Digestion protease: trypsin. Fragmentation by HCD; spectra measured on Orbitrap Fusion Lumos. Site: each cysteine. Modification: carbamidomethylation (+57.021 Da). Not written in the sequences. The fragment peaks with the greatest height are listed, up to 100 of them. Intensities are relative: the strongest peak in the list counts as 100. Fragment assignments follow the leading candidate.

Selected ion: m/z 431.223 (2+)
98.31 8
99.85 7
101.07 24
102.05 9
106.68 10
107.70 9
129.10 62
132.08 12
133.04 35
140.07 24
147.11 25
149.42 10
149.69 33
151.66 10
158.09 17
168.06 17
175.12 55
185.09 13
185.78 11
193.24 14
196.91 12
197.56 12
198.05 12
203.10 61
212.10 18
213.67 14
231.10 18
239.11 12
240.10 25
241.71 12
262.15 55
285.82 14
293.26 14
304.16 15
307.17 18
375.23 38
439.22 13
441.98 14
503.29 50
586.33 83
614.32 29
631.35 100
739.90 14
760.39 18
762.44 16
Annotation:
y1+ 175.12
y2+ 262.15
y3+ 375.23
y4+ 503.29
y5+ 631.35
y6+ 760.39
b2+ 231.10
y1-NH3+ 158.09
y5-NH3+ 614.32
y5-H2O++ 307.17
a2+ 203.10
immonium Q 101.07
immonium E 102.05
Best hit: TEQQISR [50%]; alternatively TEQQLSR [50%]